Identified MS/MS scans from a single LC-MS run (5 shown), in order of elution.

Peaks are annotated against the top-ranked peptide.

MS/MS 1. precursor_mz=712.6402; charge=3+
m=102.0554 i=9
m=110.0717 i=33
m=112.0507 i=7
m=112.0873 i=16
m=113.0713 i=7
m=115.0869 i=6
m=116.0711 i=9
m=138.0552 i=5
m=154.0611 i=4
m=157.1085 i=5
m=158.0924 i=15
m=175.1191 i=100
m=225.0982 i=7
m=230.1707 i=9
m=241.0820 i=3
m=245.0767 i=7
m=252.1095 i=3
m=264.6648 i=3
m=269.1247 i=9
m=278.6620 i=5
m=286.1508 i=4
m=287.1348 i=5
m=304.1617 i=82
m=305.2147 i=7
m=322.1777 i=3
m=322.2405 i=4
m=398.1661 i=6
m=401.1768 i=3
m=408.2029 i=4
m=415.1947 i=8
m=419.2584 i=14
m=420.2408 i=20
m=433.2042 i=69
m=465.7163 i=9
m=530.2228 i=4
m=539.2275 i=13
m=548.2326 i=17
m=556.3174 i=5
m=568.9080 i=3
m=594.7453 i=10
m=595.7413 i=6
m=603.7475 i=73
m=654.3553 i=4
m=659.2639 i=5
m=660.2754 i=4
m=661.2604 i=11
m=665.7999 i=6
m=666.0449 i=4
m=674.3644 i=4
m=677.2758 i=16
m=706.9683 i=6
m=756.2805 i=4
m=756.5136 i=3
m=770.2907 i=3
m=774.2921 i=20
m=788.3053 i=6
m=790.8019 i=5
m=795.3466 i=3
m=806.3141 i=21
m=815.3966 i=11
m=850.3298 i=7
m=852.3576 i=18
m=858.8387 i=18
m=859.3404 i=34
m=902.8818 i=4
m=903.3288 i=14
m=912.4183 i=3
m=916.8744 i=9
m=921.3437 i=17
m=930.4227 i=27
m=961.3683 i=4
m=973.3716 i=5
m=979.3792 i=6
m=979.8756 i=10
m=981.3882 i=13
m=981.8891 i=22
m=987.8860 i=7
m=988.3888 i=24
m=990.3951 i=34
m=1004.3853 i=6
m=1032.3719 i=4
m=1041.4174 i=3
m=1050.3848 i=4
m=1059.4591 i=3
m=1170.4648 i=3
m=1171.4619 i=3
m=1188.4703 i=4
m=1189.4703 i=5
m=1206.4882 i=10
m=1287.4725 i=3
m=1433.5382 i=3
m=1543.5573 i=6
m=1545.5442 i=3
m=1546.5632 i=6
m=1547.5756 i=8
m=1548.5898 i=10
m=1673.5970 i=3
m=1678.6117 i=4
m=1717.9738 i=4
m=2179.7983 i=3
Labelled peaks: {"imm E": 102.0554, "imm H": 110.0717, "imm R-NH3": 112.0873, "y(1)-H2O": 157.1085, "y(1)-NH3": 158.0924, "y(1)": 175.1191, "int HS": 225.0982, "int DE": 245.0767, "b(2)^2+": 278.6620, "y(2)-H2O": 286.1508, "y(2)-NH3": 287.1348, "y(2)": 304.1617, "cleaved tag": 305.2147, "b(3)^2+": 322.1777, "int DER": 401.1768, "b(5)^2+": 408.2029, "y(3)-H2O": 415.1947, "b(1)": 419.2584, "y(3)": 433.2042, "b(6)^2+": 465.7163, "y(4)-H2O": 530.2228, "y(8)^2+": 539.2275, "y(4)": 548.2326, "b(2)": 556.3174, "y(9)-H2O^2+": 594.7453, "y(9)^2+": 603.7475, "y(5)-H2O": 659.2639, "y(10)^2+": 661.2604, "b(9)^2+": 665.7999, "y(5)": 677.2758, "parent-NH3^3+": 706.9683, "y(6)-H2O": 788.3053, "y(13)^2+": 790.8019, "y(6)": 806.3141, "b(5)": 815.3966, "y(14)-H2O^2+": 850.3298, "b(12)^2+": 852.3576, "y(7)-H2O": 903.3288, "b(6)-H2O": 912.4183, "b(13)^2+": 916.8744, "y(7)": 921.3437, "b(6)": 930.4227, "b(7)": 1059.4591, "y(9)-H2O": 1188.4703, "y(9)-NH3": 1189.4703, "y(9)": 1206.4882}
Assignment: (+304.21)-NHSGN(+0.98)DERDEEDEER
Estimated probability: 95%
Competing matches: -
Chemical formula: C76[13C]7H127N25[15N]2O39; Cleavages seen: 13 of 14; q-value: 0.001; Organism: Homo sapiens; Neutral mass: 2134.899 Da; Order not shown by the fragments: G4-N5

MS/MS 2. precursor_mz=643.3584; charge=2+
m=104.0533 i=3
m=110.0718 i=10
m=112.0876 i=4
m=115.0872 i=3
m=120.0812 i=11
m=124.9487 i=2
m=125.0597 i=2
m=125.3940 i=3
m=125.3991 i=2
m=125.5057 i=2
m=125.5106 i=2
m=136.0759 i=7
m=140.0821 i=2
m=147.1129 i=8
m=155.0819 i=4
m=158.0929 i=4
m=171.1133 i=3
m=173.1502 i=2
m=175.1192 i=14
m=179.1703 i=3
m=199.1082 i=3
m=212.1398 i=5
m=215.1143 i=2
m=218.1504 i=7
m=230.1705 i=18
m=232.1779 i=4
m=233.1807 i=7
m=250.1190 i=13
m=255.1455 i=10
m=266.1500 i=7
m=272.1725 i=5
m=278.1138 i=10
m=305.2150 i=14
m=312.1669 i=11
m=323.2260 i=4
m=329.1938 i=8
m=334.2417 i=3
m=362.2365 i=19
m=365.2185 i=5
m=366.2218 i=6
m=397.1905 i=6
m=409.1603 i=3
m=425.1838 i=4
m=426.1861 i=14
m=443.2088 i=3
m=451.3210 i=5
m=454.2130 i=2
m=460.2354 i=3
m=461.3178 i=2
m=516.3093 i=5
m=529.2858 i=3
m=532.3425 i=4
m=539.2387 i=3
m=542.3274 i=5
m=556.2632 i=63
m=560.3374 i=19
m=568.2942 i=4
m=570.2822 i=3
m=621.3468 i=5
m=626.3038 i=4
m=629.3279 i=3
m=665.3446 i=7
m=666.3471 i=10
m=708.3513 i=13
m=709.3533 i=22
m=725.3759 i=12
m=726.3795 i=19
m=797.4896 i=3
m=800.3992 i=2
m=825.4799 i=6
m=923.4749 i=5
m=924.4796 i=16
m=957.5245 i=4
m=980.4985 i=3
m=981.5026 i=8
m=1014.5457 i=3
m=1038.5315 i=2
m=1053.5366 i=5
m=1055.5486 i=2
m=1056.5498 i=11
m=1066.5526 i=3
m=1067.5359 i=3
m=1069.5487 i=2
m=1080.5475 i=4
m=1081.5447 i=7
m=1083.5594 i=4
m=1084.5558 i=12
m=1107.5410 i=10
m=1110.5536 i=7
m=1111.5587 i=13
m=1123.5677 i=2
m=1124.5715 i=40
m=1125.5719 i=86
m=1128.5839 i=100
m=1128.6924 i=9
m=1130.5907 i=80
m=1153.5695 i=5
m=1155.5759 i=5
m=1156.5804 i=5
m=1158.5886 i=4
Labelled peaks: {"imm M": 104.0533, "imm R-NH3": 112.0876, "y(1)-NH3": 158.0929, "y(1)": 175.1192, "y(2)-NH3": 255.1455, "y(2)": 272.1725, "cleaved tag": 305.2150, "y(3)-NH3": 312.1669, "y(3)": 329.1938, "a(1)": 334.2417, "b(1)": 362.2365, "y(4)-NH3": 443.2088, "y(4)": 460.2354, "a(3)": 532.3425, "b(3)-H2O": 542.3274, "b(3)": 560.3374, "y(7)-NH3": 708.3513, "y(7)-NH3 13C": 709.3533, "y(7)": 725.3759, "y(7) 13C": 726.3795, "a(6)": 797.4896, "b(6)": 825.4799, "y(9)": 923.4749, "y(9) 13C": 924.4796}
Assignment: (+304.21)-GPTPPAMGPR picked at isotope +1
Estimated probability: 99%
Competing matches: -
Chemical formula: C50[13C]7H94N14[15N]2O15S; Cleavages seen: 6 of 9; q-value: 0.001; Organism: Homo sapiens; Neutral mass: 1284.702 Da (M+1 peak); Order not shown by the fragments: P2-T3, P4-A6

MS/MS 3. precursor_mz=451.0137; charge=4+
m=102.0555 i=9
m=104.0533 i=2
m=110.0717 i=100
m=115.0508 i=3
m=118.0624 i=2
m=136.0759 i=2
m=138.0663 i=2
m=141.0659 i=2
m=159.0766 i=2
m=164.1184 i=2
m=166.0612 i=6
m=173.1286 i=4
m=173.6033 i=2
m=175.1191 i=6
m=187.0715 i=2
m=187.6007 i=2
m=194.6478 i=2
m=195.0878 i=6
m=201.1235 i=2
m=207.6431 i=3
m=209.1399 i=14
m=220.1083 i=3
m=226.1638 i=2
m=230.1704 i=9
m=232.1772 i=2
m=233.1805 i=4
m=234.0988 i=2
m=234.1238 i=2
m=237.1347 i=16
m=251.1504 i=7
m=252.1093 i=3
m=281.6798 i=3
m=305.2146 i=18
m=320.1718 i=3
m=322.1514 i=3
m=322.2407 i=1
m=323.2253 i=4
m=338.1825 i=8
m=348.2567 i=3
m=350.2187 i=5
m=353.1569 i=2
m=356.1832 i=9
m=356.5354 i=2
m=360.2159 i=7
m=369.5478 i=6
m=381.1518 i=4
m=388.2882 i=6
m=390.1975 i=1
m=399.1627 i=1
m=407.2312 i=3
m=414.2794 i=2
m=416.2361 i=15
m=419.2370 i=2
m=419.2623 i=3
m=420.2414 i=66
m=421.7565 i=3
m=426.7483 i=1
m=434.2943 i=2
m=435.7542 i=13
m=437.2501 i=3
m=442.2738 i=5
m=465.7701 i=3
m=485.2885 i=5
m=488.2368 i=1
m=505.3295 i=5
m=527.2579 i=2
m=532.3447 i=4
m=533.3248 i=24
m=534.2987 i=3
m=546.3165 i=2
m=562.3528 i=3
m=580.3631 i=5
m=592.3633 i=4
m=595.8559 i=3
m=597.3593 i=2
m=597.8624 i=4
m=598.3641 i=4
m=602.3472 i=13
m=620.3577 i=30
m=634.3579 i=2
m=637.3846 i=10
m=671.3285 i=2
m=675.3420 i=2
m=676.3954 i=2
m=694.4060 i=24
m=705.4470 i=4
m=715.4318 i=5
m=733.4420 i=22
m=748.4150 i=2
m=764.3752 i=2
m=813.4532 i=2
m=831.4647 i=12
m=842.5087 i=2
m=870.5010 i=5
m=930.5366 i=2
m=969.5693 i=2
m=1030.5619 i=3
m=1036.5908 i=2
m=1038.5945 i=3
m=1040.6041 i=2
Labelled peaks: {"imm E": 102.0555, "imm H": 110.0717, "int GG": 115.0508, "int GE-CO": 159.0766, "int LS-CO": 173.1286, "int GE": 187.0715, "int HG": 195.0878, "int LS": 201.1235, "int HV-CO": 209.1399, "y(1)^2+": 226.1638, "int HV": 237.1347, "int LH": 251.1504, "int HGG": 252.1093, "y(2)-H2O^2+": 281.6798, "cleaved tag": 305.2146, "int SLH-H2O": 320.1718, "int SLH": 338.1825, "int LHV": 350.2187, "y(7)^3+": 356.5354, "b(7)^3+": 369.5478, "int HGGE": 381.1518, "y(5)-H2O^2+": 407.2312, "y(5)^2+": 416.2361, "b(1)": 420.2414, "b(5)-H2O^2+": 426.7483, "y(1)-NH3": 434.2943, "b(5)^2+": 435.7542, "int SLHV": 437.2501, "y(6)^2+": 465.7701, "b(6)^2+": 485.2885, "a(2)": 505.3295, "b(2)": 533.3248, "y(7)^2+": 534.2987, "y(2)-H2O": 562.3528, "y(2)": 580.3631, "a(3)": 592.3633, "b(3)-H2O": 602.3472, "b(3)": 620.3577, "y(9)^2+": 634.3579, "y(3)": 637.3846, "y(4)-H2O": 676.3954, "y(4)": 694.4060, "a(4)": 705.4470, "b(4)-H2O": 715.4318, "b(4)": 733.4420, "y(5)-H2O": 813.4532, "y(5)": 831.4647, "a(5)": 842.5087, "b(5)": 870.5010, "y(6)": 930.5366, "b(6)": 969.5693}
Assignment: (+304.21)-DLSLHVHGGEK(+304.21) picked at isotope +1
Estimated probability: 99%
Competing matches: -
Chemical formula: C67[13C]14H132N18[15N]4O23; Cleavages seen: 10 of 10; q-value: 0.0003; Organism: Homo sapiens; Neutral mass: 1800.026 Da (M+1 peak); Order not shown by the fragments: none

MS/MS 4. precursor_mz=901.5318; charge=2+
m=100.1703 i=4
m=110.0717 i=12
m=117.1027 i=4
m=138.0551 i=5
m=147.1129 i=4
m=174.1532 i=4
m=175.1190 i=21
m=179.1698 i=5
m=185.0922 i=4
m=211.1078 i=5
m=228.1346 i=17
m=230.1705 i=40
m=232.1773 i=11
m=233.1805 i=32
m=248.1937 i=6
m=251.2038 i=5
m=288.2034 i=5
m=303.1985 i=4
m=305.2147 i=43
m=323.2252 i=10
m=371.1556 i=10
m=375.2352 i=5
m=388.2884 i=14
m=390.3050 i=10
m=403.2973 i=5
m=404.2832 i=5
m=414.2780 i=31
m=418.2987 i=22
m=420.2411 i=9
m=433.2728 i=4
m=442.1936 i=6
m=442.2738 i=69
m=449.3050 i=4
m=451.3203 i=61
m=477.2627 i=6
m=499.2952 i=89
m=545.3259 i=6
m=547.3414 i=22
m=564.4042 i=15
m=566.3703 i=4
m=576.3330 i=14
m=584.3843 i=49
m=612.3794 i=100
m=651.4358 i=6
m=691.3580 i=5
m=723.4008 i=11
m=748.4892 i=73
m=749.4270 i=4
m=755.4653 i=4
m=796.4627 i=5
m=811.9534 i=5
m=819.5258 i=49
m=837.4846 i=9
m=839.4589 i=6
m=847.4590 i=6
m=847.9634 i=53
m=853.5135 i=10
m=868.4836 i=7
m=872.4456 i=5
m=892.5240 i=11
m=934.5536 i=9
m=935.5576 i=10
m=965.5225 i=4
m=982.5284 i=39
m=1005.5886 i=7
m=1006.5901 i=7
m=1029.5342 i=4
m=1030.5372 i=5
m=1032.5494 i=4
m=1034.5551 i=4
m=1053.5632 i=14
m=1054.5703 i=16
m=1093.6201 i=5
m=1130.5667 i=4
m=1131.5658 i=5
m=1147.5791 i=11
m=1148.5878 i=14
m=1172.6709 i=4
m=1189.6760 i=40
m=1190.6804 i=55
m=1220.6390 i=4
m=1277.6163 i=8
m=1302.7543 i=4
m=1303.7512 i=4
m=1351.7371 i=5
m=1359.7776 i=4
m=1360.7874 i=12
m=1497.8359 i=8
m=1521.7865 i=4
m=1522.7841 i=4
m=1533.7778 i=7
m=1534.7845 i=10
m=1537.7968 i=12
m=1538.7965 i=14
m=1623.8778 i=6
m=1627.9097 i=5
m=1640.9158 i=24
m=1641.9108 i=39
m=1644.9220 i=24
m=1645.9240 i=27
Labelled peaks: {"imm H": 110.0717, "int PS": 185.0922, "cleaved tag": 305.2147, "int PSAD": 371.1556, "a(1)": 414.2780, "int PSADA": 442.1936, "b(1)": 442.2738, "y(1)": 451.3203, "b(2)": 499.2952, "y(2)": 564.4042, "a(3)": 584.3843, "b(3)": 612.3794, "y(3)": 651.4358, "y(4)": 748.4892, "b(5)": 796.4627, "y(5)": 819.5258, "y(6)": 934.5536, "y(6) 13C": 935.5576, "b(7)": 982.5284, "y(7)": 1005.5886, "y(7) 13C": 1006.5901, "b(8)": 1053.5632, "b(8) 13C": 1054.5703, "y(9)": 1189.6760, "y(9) 13C": 1190.6804, "y(10)": 1302.7543, "y(10) 13C": 1303.7512, "y(11)": 1359.7776, "y(11) 13C": 1360.7874}
Assignment: (+304.21)-HGLPSADAPSLK(+304.21) picked at isotope +1
Estimated probability: 99%
Competing matches: -
Chemical formula: C68[13C]14H135N17[15N]4O23; Cleavages seen: 10 of 11; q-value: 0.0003; Organism: Homo sapiens; Neutral mass: 1801.049 Da (M+1 peak); Order not shown by the fragments: P4-S5

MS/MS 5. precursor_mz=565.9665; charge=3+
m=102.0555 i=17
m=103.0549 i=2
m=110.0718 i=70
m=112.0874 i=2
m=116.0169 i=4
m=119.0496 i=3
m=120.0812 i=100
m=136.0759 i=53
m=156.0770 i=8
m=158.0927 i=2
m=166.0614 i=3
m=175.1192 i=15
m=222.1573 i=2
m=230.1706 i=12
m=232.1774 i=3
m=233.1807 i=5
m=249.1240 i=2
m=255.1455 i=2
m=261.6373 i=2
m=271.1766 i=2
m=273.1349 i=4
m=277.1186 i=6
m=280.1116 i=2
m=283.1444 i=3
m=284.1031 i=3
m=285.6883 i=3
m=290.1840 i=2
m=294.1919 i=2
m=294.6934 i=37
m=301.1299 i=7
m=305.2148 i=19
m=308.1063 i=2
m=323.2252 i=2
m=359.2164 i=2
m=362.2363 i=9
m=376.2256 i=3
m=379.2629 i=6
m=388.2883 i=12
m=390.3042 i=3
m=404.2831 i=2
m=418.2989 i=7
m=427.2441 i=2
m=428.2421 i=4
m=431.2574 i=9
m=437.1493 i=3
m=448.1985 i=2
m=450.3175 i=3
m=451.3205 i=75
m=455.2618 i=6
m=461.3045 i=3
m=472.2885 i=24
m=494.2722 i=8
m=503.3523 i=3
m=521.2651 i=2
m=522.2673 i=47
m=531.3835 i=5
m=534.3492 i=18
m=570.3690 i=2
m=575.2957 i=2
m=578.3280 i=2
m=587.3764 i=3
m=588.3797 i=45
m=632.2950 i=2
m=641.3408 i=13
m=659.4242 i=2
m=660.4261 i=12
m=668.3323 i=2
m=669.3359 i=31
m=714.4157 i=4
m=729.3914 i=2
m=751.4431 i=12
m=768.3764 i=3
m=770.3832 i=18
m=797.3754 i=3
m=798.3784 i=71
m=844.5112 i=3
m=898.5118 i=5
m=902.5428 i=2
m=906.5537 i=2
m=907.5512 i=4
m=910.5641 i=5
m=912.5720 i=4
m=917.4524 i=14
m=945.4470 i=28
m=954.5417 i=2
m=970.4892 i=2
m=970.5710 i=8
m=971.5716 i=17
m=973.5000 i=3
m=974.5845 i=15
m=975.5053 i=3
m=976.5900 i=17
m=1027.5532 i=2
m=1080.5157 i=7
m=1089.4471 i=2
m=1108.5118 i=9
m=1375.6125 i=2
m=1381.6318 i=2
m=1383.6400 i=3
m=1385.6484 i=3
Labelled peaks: {"imm E": 102.0555, "imm H": 110.0718, "imm F": 120.0812, "imm Y": 136.0759, "int FE-CO": 249.1240, "int YH-CO": 273.1349, "int FE": 277.1186, "int C(+57.02)F-CO": 280.1116, "y(2)^2+": 294.6934, "int YH": 301.1299, "cleaved tag": 305.2148, "int C(+57.02)F": 308.1063, "b(1)": 362.2363, "y(3)^2+": 376.2256, "int C(+57.02)FE": 437.1493, "int FYH": 448.1985, "y(1)": 451.3205, "a(2)": 494.2722, "b(2)": 522.2673, "y(2)-H2O": 570.3690, "y(2)": 588.3797, "a(3)": 641.3408, "b(3)": 669.3359, "y(3)": 751.4431, "a(4)": 770.3832, "b(4)": 798.3784, "y(4)": 898.5118, "a(5)": 917.4524, "b(5)": 945.4470, "y(5)": 1027.5532, "a(6)": 1080.5157, "b(6)": 1108.5118}
Assignment: (+304.21)-GC(+57.02)FEFYHK(+304.21)
Estimated probability: 99%
Competing matches: -
Chemical formula: C67[13C]14H116N14[15N]4O19S; Cleavages seen: 7 of 7; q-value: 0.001; Organism: Influenza A; Neutral mass: 1694.878 Da; Order not shown by the fragments: none

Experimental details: Cells lysed in strong lysis buffer, trypsin digestion, TMT labelling, glycopeptide enrichment with phenylboronic acid beads (glyco proteome), off-line pre-fractionation, nano-LC-MS/MS on Orbitrap (Q Exactive Plus / Exploris 480). Recorded for this sample: organism: Homo sapiens; influenza A virus; strain: A549; material: cells; fraction: F13. Protein digestion was performed with trypsin. Fragmentation method: HCD.